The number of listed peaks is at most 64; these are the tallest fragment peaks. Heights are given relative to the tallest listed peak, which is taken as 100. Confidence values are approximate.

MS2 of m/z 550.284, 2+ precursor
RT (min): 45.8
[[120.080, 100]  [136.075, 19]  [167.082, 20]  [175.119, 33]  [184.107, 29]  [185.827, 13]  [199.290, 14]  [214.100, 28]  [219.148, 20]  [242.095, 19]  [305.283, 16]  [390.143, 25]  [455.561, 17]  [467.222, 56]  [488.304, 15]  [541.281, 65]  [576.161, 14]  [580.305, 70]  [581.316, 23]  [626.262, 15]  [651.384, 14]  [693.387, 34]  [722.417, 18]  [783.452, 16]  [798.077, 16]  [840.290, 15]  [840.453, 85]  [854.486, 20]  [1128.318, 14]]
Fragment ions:
175.119: y1 +R
467.222: y3 +YE
580.305: y4 +I
693.387: y5 +L
840.453: y6 +F
242.095: b2-H2O
390.143: b3-NH3
541.281: precursor-H2O²⁺
120.080: imm. F
136.075: imm. Y
Assignment: QMFLIYER
Confidence: 99%
Close rivals: none found
Mods: none
Formula: C51H78N12O13S
Monoisotopic mass: 1098.5532 Da
Matched intensity: 60%
Backbone bonds with an ion: 5 of 7
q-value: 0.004
Organism: Caenorhabditis elegans
Precursor neutral mass: 1098.553 Da

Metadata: The sample comes from Caenorhabditis elegans. Experimental condition: material: embryos; treatment: heat stress (26 °C); extract: GFP-Trap immunoprecipitation. Protease for the digest: trypsin. Which instrument and fragmentation? Orbitrap Exploris 480 and HCD.